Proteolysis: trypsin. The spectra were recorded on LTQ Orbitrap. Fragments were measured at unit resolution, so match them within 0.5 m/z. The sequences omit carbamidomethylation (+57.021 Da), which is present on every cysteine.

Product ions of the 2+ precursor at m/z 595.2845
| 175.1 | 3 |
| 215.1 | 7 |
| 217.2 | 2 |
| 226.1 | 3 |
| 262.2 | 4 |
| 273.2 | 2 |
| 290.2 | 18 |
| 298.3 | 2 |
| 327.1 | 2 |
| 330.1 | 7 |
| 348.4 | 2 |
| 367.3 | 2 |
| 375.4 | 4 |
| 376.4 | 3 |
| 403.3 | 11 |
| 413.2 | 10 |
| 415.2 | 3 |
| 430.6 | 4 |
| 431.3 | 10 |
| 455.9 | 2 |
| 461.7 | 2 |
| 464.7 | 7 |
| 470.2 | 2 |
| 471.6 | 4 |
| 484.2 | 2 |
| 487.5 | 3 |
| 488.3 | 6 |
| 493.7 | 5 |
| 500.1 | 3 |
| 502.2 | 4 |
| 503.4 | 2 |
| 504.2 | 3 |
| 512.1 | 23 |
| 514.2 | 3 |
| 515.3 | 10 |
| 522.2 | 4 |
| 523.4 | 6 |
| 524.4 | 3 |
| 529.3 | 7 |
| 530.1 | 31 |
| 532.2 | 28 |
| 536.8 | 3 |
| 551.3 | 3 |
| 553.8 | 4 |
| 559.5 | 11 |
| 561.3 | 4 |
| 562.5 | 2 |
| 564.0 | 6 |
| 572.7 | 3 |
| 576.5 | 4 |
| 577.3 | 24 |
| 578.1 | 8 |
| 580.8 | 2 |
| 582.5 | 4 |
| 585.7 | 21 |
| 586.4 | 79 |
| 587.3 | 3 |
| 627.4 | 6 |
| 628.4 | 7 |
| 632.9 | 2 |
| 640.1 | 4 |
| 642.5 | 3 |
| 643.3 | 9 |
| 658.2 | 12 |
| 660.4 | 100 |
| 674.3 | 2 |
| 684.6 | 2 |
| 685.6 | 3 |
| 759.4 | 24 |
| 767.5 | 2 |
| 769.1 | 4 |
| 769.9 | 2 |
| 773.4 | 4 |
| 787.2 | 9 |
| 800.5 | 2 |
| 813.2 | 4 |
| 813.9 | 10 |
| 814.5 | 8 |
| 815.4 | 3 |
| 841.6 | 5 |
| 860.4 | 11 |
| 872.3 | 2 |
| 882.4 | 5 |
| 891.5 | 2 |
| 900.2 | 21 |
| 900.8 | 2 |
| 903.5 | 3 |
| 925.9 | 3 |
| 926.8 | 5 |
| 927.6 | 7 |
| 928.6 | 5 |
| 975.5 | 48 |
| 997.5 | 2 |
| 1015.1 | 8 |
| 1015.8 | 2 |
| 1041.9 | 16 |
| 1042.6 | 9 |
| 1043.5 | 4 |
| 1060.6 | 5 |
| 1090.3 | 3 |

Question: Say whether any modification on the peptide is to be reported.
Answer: No, nothing to report.

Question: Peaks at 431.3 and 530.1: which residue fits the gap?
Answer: The difference is 98.8, which corresponds to valine (V), residue mass 99.1.

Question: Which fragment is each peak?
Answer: 175.1 -> y1 +R | 290.2 -> y2 +D | 403.3 -> y3 +L | 532.2 -> y4 +E | 660.4 -> y5 +Q | 759.4 -> y6 +V | 860.4 -> y7 +T | 975.5 -> y8 +D | 215.1 -> b2 +VD | 330.1 -> b3 +D | 431.3 -> b4 +T | 530.1 -> b5 +V | 658.2 -> b6 +Q | 787.2 -> b7 +E | 900.2 -> b8 +L | 514.2 -> y4-H2O | 515.3 -> y4-NH3 | 643.3 -> y5-NH3 | 413.2 -> b4-H2O | 512.1 -> b5-H2O | 882.4 -> b8-H2O | 997.5 -> b9-H2O | 586.4 -> p-H2O++

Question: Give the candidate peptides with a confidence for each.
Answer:
1. VDDTVQELDR - 99%

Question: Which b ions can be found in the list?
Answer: b2, b3, b4, b5, b6, b7 and b8.